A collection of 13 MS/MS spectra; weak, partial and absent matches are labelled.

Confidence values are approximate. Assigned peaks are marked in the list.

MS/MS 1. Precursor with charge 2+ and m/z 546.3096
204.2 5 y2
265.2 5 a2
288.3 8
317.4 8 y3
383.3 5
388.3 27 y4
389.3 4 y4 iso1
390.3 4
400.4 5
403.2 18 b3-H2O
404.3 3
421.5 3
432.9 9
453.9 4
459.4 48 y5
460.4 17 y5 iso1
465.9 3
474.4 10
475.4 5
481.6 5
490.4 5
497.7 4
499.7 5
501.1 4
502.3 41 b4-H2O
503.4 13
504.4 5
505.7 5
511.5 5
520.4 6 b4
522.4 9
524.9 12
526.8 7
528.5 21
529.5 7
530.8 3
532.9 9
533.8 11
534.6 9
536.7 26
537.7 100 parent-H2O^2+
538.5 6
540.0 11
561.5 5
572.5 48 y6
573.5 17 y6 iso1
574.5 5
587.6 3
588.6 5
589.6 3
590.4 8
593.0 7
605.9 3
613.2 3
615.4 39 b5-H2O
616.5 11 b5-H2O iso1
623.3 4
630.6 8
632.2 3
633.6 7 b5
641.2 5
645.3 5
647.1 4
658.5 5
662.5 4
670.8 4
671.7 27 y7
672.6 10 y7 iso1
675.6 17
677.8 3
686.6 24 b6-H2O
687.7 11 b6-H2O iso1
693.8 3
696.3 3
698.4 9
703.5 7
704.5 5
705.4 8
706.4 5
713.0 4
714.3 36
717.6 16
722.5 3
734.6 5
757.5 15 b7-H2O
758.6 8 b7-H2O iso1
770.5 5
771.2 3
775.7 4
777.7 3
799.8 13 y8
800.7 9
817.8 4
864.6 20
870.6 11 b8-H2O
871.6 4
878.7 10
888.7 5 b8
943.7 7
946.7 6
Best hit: EYQVLAALGK - confident
Mods: none
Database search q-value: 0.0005
Neutral mass: 1090.605 Da
Order not fixed by the main ion series: E1-Y2, G9-K10

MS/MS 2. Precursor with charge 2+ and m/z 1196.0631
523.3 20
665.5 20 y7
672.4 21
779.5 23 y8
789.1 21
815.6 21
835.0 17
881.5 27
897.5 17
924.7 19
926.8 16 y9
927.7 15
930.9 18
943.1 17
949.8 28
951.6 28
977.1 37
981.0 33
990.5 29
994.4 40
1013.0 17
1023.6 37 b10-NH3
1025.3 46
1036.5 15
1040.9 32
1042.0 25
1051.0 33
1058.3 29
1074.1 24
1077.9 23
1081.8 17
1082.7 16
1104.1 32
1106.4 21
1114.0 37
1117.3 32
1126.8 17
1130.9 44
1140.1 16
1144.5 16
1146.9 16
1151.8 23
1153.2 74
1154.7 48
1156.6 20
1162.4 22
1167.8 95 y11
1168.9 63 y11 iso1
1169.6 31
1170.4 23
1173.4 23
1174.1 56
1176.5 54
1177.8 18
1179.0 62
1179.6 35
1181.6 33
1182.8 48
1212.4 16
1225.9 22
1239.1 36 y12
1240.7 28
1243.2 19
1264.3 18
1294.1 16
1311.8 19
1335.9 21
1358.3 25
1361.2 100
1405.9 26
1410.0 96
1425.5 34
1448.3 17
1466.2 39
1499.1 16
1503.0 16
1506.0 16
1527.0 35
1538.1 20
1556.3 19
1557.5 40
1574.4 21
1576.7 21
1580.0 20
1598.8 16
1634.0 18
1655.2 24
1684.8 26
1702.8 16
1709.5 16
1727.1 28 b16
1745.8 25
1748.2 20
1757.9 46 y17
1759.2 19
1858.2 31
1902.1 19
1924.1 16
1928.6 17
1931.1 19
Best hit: NYDAAVSDFGLAQLFNSSSAASR - fairly confident
Mods: none
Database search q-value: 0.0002
From protein: Protein kinase domain-containing protein (SELMODRAFT_119396, D8QPS4)
Species: Selaginella moellendorffii
Neutral mass: 2390.112 Da
Order not fixed by the main ion series: N1-V6, S7-L11, Q13-L14, S17-R23

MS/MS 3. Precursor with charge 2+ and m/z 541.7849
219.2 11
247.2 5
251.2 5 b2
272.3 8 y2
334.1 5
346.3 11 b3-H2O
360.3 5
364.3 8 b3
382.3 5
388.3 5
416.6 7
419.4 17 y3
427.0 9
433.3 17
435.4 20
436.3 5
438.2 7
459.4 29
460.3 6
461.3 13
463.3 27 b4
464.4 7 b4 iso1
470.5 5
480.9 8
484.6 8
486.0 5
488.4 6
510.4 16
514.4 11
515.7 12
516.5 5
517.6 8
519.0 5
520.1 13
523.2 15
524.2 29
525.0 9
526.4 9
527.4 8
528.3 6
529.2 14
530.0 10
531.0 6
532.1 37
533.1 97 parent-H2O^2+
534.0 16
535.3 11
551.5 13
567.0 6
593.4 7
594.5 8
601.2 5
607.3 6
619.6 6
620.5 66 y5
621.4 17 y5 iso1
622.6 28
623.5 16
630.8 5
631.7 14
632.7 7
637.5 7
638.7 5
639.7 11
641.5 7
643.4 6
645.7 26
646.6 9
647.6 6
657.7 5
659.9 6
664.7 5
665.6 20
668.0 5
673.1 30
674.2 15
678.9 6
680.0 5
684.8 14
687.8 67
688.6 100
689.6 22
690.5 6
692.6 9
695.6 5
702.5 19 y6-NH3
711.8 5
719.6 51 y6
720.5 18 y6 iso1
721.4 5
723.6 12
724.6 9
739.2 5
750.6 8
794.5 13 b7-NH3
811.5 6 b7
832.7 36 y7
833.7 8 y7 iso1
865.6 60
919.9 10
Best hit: YSLVSNFPR - confident
Mods: none
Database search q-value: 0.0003
Neutral mass: 1081.555 Da
Order not fixed by the main ion series: Y1-S2, S5-N6, P8-R9

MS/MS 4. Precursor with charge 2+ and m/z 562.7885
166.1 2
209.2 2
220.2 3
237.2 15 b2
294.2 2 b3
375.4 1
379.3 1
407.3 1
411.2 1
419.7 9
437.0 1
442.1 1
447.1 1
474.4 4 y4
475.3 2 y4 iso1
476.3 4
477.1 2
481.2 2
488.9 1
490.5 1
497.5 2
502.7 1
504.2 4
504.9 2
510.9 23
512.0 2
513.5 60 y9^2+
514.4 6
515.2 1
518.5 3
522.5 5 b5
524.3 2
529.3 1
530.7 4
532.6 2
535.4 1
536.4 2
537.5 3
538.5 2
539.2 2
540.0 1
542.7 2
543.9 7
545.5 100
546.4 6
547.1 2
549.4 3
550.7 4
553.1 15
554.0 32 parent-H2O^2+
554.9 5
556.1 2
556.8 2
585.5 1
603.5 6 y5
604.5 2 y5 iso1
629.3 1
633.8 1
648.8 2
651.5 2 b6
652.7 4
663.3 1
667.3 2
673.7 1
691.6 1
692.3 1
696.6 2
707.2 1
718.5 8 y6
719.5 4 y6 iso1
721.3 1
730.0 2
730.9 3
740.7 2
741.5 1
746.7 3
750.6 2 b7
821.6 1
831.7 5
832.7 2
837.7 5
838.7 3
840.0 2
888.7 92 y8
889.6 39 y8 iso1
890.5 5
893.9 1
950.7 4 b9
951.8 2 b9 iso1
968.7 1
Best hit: VHGLDEVAER - confident
Mods: none
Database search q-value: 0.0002
Neutral mass: 1123.562 Da
Order not fixed by the main ion series: A8-E9

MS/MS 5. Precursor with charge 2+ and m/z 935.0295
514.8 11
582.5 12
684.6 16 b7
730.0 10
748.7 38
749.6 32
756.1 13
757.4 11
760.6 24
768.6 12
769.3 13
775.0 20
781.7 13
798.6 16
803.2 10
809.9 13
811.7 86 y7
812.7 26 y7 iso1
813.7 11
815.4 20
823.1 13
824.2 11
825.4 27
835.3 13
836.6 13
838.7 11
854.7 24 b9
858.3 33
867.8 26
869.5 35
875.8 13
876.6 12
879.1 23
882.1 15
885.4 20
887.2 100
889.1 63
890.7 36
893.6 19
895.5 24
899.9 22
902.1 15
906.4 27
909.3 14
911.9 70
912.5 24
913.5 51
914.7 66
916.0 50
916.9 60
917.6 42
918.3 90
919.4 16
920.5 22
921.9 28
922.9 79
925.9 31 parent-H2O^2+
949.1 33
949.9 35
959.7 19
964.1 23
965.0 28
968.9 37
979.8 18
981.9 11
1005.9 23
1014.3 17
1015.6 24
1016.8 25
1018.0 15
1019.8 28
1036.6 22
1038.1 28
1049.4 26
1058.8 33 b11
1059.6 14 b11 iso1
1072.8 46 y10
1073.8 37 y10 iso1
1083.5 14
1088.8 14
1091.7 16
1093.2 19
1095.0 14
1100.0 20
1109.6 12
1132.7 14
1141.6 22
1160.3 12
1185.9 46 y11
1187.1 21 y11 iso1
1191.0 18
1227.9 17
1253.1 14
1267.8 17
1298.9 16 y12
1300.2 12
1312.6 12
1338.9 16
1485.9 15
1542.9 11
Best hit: IDALSAILGGFPSLEPLR - fairly confident
Mods: none
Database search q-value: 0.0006
From protein: Hyccin (SELMODRAFT_33879, D8R6S1)
Species: Selaginella moellendorffii
Neutral mass: 1868.044 Da
Order not fixed by the main ion series: I1-A6, G10-F11, P12-R18

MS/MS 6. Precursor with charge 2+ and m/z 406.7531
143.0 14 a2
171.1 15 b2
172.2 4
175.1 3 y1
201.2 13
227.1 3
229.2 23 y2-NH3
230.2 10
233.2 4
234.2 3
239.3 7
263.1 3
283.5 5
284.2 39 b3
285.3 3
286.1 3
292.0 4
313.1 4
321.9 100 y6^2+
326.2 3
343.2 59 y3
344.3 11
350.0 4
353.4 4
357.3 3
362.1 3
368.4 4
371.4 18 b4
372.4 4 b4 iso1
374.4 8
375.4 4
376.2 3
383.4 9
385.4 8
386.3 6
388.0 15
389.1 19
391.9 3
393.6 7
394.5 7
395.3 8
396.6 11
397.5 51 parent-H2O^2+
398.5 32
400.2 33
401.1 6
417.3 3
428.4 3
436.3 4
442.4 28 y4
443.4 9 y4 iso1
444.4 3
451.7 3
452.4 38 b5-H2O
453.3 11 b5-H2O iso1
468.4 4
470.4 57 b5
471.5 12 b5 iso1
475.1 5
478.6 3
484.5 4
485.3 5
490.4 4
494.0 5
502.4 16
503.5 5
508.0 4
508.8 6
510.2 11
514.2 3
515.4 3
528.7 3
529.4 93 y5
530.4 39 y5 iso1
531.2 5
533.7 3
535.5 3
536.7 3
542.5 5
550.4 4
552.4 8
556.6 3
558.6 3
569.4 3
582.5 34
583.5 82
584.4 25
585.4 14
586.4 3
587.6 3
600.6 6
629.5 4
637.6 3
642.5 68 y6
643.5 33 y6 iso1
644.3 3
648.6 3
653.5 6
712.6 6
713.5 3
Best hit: GIISVPAR - confident
Mods: none
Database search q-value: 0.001
Neutral mass: 811.492 Da
Order not fixed by the main ion series: G1-I2, P6-A7

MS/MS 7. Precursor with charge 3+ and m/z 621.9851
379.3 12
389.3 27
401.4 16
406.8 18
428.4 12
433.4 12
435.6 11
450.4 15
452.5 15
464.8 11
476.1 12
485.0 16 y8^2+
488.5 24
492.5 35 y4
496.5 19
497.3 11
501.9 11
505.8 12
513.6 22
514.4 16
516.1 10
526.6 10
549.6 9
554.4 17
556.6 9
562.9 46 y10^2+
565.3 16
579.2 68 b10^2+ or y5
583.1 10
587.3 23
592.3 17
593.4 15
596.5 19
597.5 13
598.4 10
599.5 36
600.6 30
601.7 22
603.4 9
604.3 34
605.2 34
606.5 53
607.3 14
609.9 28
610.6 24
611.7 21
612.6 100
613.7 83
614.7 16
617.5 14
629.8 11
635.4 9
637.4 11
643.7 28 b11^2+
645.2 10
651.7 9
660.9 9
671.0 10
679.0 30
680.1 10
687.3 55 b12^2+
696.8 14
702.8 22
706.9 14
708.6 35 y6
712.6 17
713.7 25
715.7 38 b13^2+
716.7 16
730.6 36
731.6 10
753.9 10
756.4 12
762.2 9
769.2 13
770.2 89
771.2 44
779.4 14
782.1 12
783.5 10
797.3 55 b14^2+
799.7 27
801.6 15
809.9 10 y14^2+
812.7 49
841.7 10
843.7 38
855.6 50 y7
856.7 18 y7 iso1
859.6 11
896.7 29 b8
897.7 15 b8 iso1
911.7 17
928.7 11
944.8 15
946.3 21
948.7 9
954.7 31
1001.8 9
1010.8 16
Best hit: FVLHNEGVLFESGYPR - confident
Mods: none
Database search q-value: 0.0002
Neutral mass: 1862.933 Da
Order not fixed by the main ion series: F1-V2, L3-E6, G7-V8, P15-R16

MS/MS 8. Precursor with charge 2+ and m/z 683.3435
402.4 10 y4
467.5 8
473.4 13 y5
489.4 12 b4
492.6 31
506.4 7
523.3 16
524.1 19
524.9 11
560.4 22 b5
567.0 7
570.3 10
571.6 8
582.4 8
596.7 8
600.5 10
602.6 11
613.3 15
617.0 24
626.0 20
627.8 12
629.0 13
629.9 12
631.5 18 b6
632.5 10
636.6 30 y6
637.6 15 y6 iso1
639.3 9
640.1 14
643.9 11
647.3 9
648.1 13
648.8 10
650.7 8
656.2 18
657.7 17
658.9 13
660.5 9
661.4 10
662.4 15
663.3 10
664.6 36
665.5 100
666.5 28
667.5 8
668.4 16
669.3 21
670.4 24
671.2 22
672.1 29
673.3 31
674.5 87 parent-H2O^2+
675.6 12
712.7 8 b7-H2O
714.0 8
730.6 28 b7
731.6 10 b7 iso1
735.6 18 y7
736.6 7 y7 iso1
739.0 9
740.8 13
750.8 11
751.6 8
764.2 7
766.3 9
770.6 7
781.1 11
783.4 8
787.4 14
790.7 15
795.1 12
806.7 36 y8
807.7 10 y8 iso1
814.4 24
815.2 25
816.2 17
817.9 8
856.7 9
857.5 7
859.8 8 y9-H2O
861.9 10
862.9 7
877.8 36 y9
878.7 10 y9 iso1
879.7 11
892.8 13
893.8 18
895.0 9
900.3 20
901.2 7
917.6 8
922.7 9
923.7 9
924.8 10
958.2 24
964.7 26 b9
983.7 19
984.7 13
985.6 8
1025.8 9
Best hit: DPEFAAVYAGVAR - confident
Mods: none
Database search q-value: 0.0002
Neutral mass: 1364.672 Da
Order not fixed by the main ion series: D1-F4, G10-R13

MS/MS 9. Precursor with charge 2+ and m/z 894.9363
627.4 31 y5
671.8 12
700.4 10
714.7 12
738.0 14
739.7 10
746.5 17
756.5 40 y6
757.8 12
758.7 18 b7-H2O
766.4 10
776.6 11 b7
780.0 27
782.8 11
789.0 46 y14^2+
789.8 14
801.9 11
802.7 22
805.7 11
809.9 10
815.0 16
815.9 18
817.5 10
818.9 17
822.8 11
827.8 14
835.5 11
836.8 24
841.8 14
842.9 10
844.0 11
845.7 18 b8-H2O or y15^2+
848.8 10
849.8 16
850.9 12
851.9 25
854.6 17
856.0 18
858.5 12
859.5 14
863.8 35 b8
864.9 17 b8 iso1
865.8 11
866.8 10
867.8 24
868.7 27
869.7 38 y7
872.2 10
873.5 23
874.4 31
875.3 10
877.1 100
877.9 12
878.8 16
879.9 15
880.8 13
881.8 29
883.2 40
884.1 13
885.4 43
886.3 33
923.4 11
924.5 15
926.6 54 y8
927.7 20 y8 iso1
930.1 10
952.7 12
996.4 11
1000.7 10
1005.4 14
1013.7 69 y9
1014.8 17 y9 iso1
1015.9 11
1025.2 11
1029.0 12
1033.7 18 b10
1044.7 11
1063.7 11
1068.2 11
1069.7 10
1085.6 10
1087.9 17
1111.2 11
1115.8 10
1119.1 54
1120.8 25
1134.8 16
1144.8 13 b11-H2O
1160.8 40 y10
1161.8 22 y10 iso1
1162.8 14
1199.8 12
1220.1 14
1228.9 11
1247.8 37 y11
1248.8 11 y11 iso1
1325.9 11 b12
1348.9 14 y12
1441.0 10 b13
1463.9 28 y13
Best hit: VIIDTSFSGLEYDSSR - confident
Mods: none
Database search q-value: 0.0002
Neutral mass: 1787.858 Da
Order not fixed by the main ion series: V1-I2, S14-R16

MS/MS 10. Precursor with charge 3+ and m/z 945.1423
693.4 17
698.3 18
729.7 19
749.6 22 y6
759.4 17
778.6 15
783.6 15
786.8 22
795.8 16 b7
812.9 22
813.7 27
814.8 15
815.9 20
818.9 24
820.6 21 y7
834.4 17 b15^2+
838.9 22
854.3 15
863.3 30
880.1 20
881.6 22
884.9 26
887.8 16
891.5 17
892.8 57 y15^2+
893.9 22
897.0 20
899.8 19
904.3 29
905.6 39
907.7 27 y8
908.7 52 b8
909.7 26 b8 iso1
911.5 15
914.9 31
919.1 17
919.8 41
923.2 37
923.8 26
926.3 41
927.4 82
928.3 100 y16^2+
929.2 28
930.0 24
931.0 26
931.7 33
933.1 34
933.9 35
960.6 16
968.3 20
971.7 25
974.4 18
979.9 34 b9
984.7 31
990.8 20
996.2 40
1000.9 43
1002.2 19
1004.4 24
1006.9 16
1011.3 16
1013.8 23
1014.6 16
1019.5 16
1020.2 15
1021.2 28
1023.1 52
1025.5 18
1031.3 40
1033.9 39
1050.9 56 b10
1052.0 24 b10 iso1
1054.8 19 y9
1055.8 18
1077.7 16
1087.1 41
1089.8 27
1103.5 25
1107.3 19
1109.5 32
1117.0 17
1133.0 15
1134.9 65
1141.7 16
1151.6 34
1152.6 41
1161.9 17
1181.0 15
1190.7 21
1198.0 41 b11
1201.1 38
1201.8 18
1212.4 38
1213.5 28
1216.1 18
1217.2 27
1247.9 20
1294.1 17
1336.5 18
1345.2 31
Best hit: ILNDPELLAAFQDPEIM[+15.9949]SALQDVM[+15.9949]K - leaning
Neutral mass: 2832.405 Da

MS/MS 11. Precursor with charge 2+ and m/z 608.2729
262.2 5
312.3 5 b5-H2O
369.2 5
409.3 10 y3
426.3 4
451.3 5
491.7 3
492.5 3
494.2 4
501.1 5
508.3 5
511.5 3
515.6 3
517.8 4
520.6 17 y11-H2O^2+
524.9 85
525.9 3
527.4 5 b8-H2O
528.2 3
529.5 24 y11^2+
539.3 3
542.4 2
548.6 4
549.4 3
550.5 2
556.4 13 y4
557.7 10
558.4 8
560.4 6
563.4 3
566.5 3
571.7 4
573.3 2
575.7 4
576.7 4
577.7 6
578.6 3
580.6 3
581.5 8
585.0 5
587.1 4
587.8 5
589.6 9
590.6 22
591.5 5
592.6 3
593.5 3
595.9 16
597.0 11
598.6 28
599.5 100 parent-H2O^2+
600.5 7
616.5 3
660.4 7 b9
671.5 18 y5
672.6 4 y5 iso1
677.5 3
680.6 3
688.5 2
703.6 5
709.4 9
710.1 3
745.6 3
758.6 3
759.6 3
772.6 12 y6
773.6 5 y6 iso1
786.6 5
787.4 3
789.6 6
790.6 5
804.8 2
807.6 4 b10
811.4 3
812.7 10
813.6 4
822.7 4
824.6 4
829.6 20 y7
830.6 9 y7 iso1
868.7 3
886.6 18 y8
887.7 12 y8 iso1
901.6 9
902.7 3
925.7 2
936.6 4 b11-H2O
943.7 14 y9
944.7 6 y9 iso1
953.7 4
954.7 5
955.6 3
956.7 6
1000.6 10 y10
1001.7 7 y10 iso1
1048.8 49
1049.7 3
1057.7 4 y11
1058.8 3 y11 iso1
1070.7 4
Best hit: TGGGGGGTDFFSR - confident
Mods: none
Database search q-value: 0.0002
From protein: Eukaryotic translation initiation factor 3 subunit C (SELMODRAFT_437467, D8QR29)
Species: Selaginella moellendorffii
Neutral mass: 1214.531 Da
Order not fixed by the main ion series: T1-G2, F11-R13

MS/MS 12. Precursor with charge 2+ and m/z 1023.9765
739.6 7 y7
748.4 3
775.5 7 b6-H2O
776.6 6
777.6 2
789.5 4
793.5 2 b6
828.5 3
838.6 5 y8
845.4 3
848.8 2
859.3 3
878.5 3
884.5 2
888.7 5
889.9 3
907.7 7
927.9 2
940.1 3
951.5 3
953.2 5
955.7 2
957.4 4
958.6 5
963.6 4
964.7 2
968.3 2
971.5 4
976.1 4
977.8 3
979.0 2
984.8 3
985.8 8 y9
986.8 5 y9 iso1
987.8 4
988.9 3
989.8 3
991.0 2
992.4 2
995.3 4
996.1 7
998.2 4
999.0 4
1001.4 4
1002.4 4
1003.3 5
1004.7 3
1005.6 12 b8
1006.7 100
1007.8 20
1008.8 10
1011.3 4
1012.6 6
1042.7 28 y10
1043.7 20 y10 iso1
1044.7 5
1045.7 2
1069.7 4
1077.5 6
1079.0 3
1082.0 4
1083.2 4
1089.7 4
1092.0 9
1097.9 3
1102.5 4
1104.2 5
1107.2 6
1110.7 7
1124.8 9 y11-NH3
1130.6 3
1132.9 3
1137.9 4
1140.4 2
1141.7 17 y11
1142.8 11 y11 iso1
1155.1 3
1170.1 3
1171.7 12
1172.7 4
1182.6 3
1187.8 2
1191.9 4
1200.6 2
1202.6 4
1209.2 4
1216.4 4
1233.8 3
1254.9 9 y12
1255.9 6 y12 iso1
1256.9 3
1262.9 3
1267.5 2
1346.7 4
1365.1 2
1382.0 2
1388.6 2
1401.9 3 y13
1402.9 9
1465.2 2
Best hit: EQMEQFLVGFVEGYAGDK - fairly confident
Mods: none
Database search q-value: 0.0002
From protein: Cytochrome b5 heme-binding domain-containing protein (SELMODRAFT_170012, D8RBT1)
Species: Selaginella moellendorffii
Neutral mass: 2045.938 Da
Order not fixed by the main ion series: E1-Q5, E12-K18

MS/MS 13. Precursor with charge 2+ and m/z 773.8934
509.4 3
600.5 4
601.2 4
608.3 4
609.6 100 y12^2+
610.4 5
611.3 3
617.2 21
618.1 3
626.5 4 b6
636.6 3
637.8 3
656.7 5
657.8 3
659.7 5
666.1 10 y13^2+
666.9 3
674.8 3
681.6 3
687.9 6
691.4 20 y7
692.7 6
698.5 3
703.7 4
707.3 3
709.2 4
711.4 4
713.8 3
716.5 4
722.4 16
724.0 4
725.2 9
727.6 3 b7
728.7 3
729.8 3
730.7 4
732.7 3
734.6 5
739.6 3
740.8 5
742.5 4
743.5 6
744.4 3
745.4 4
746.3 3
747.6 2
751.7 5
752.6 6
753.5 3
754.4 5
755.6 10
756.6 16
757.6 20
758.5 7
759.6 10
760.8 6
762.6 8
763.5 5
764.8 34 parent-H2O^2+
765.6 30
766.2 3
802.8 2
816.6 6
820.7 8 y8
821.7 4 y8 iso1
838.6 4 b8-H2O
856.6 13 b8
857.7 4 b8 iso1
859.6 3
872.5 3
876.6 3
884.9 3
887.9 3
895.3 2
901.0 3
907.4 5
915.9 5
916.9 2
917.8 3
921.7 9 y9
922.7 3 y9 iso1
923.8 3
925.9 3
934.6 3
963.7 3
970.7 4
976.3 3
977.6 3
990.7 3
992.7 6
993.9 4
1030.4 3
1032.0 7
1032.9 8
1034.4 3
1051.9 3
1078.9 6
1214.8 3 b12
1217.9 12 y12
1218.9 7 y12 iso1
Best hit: TDIPQATEPGGFSVK - fairly confident
Mods: none
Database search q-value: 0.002
Neutral mass: 1545.772 Da
Order not fixed by the main ion series: T1-D2, P4-A6, P9-F12, S13-K15

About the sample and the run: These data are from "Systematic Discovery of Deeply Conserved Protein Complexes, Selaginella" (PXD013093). Species sampled: Selaginella moellendorffii. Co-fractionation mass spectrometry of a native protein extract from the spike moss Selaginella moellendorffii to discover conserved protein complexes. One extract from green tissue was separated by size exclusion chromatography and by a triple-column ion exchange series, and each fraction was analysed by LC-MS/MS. Proteolytic enzyme: trypsin. MS instrument: Orbitrap Fusion Lumos. Fragment m/z values are accurate only to about 0.5.